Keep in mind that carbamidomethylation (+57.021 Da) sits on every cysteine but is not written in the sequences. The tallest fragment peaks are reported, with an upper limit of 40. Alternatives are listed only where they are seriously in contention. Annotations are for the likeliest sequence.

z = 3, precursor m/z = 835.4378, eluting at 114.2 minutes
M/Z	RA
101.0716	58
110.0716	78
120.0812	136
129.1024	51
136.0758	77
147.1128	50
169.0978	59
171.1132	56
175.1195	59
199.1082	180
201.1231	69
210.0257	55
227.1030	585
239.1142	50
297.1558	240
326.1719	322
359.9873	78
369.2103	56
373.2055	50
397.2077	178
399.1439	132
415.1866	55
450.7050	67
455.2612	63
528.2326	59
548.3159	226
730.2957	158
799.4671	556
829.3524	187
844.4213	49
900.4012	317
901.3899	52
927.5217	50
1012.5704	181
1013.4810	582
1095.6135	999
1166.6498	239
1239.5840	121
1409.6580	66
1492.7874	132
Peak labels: {"175.1195": "y1", "799.4671": "y7", "927.5217": "y8", "1095.6135": "y10", "548.3159": "y10++", "1166.6498": "y11", "239.1142": "b2", "399.1439": "b3", "730.2957": "b6", "415.1866": "b7++", "900.4012": "b8", "450.7050": "b8++", "1013.4810": "b9", "1239.5840": "b11", "455.2612": "y8-H2O++", "844.4213": "b16-H2O++", "169.0978": "internal AP", "171.1132": "internal AV", "199.1082": "internal PE-CO", "227.1030": "internal PE", "297.1558": "internal PAQ", "326.1719": "internal PEV", "397.2077": "internal PEVA", "101.0716": "imm. Q", "110.0716": "imm. H", "136.0758": "imm. Y"}
Suggested sequence: THCPYAVALPEVAPAQPLTEALR
Assignment confidence: high
Other candidates: none close
Formula: C112H178N30O33S
Theoretical neutral mass: 2503.2893 Da
Error: +0.9 ppm
Matched intensity: 82%
Cleavages seen: 12 of 22
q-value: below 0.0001
Order taken from the database: T1-H2, P4-A6, P10-E11, P14-A15, P17-L22

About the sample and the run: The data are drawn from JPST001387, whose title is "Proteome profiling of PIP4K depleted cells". Sample organism: Homo sapiens. Conditions of this sample: strain: U2OS; material: cells. Cleaved with trypsin. Mass spectrometer: Q Exactive.